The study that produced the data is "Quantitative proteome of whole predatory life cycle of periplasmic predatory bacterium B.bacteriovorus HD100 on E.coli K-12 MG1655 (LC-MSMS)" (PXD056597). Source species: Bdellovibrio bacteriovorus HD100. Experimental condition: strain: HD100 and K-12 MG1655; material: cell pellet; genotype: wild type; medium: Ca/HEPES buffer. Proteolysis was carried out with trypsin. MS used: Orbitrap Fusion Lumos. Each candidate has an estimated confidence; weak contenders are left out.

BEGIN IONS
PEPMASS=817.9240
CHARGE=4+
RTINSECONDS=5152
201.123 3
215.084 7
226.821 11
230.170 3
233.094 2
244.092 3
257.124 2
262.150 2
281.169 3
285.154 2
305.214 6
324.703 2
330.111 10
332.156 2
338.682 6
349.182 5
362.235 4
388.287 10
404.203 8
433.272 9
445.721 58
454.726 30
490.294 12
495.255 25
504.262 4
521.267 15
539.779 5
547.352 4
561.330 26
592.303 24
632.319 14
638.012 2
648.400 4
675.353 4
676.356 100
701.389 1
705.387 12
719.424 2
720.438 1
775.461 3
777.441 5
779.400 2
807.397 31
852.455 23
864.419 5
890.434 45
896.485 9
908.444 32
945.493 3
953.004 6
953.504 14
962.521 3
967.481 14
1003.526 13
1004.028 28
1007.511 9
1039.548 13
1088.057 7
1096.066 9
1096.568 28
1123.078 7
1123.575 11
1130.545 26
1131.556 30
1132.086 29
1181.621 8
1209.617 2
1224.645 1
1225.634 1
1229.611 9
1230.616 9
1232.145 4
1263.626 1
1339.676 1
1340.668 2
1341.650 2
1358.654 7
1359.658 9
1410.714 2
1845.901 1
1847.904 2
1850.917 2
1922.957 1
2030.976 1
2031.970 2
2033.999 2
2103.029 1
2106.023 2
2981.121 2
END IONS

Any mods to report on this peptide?
Yes, the following: a TMTpro tag on the N-terminus and a TMTpro tag on K14.

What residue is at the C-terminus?
That is arginine (R).

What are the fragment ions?
m/z 262.150: y2 +SR
m/z 349.182: y3 +S
m/z 521.267: y5 +TA
m/z 592.303: y6 +A
m/z 705.387: y7 +L
m/z 852.455: y8 +F
m/z 967.481: y9 +D
m/z 1130.545: y10 +Y
m/z 1229.611: y11 +V
m/z 1358.654: y12 +E
m/z 953.004: y14²⁺ +NK[+304.2071]
m/z 1003.526: y15²⁺ +T
m/z 1096.066: y17²⁺ +NA
m/z 362.235: b1 +[+304.2071]-G
m/z 433.272: b2 +A
m/z 490.294: b3 +G
m/z 561.330: b4 +A
m/z 676.356: b5 +D
m/z 807.397: b6 +M
m/z 908.444: b7 +T
m/z 1007.511: b8 +V
m/z 1263.626: b11 +ANA
m/z 332.156: y3-NH3
m/z 1123.078: y18-NH3²⁺
m/z 890.434: b7-H2O
m/z 779.400: a6
m/z 201.123: int(TV)
m/z 215.084: int(MT-H2O)
m/z 233.094: int(MT)
m/z 244.092: int(GAD)
m/z 257.124: int(ANA)
m/z 285.154: int(VAN)
m/z 547.352: int(NK[+304.2071])
m/z 648.400: int(TNK[+304.2071])
m/z 775.461: int(NK[+304.2071]EV)
m/z 777.441: int(TNK[+304.2071]E)
m/z 305.214: cleaved tag
m/z 1004.028: y15²⁺ M+1
m/z 1123.575: y18-NH3²⁺ M+1
m/z 1131.556: y10 M+1
m/z 1230.616: y11 M+1
m/z 1359.658: y12 M+1

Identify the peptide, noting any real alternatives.
[+304.2071]-GAGADMTVANATNK[+304.2071]EVYDFLATASSR [99%]

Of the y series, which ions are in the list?
y2, y3, y5, y6, y7, y8, y9, y10, y11, y12, y14, y15 and y17.